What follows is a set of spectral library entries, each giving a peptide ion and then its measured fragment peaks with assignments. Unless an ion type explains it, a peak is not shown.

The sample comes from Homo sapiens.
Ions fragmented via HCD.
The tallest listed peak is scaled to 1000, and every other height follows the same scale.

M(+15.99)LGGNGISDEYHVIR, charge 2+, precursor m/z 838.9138
1018.507(1000) = y8
233.134(713) = a2
261.130(439) = b2
1416.697(373) = y13
1188.607(359) = y10
288.206(316) = y2
175.121(313) = y1
816.442(272) = y6
524.336(233) = y4
387.276(219) = y3
687.403(198) = y5
931.476(183) = y7
1131.593(170) = y9
1302.659(139) = y11
318.153(139) = b3
529.215(120) = b6-NH3
1399.687(59) = y13-NH3
489.219(58) = b5
482.241(43) = b6-CH4SO
197.132(36) = b2-CH4SO
110.073(33) = imm. H
136.078(31) = imm. Y
286.117(29) = int GGNG
Assignment confidence: 0.99

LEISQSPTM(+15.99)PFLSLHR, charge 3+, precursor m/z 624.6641
869.503(1000) = y7
243.135(661) = b2
215.140(655) = a2
512.296(310) = y4
175.120(150) = y1
1150.641(121) = y10-CH4SO
216.099(120) = int SQ
607.824(115) = y10^2
772.453(95) = y6
435.255(94) = y7^2
328.134(91) = int PTM(+15.99)-H2O
217.134(88) = int PF-CO
312.183(86) = y2
1214.641(85) = y10
952.544(82) = y8-CH4SO
425.266(73) = y3
575.824(68) = y10-CH4SO^2
346.144(66) = int PTM(+15.99)
651.339(61) = y11^2
201.124(57) = int IS
1016.541(54) = y8
181.098(54) = int PT-H2O
619.338(53) = y11-CH4SO^2
476.774(50) = y8-CH4SO^2
198.088(48) = int SQ-H2O
303.131(48) = int SQS
1053.588(46) = y9-CH4SO
508.773(45) = y8^2
173.129(44) = int IS-CO
433.178(43) = int SPTM(+15.99)
852.480(41) = y7-NH3
706.865(39) = y12-H2O^2 isotope
1237.670(39) = y11-CH4SO
1301.677(38) = y11
245.130(37) = int PF
356.220(37) = b3
726.886(37) = y13-CH4SO^2
311.171(34) = int ISQ-H2O
110.072(27) = imm. H
851.496(27) = y7-H2O
706.365(26) = y12-H2O^2
199.108(26) = int PT
329.183(25) = int ISQ
249.091(25) = int TM(+15.99)
285.120(25) = int SQS-H2O
1117.592(23) = y9
171.113(22) = int PT-CO
695.391(22) = int PFLSLH
658.345(22) = b6
758.883(20) = y13^2
Assignment confidence: 0.99

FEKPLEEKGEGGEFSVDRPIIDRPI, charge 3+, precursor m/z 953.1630
1227.126(1000) = y22^2
818.420(443) = y22^3
928.970(427) = y17^2
861.117(365) = y23^3
385.252(275) = y3
1057.538(262) = y19^2
993.017(228) = y18^2
490.301(190) = y8^2
835.939(179) = y15^2
240.132(162) = int EK-H2O
249.121(159) = a2
1122.058(151) = y20^2
823.497(123) = y7
597.318(103) = int PLEEK
1178.604(89) = y21^2
277.116(88) = b2
1218.619(86) = y22-NH3^2
469.224(86) = int PLEE
340.184(81) = int PLE
979.596(79) = y8
947.481(76) = p-NH3^3
211.142(75) = y2-H2O
1170.583(70) = b21-H2O^2
1113.051(59) = y20-H2O^2
1049.033(56) = y19-NH3^2
714.397(51) = y12^2
229.153(50) = y2
744.386(48) = b6
120.080(46) = imm. F
1291.170(45) = y23^2
900.455(44) = y16^2
873.435(38) = b7
339.237(36) = int KPL
615.349(31) = b5
595.354(31) = y5-H2O
1001.527(30) = b8
258.144(29) = int EK
807.434(29) = y14^2
468.279(28) = int EKPL
Assignment confidence: 0.99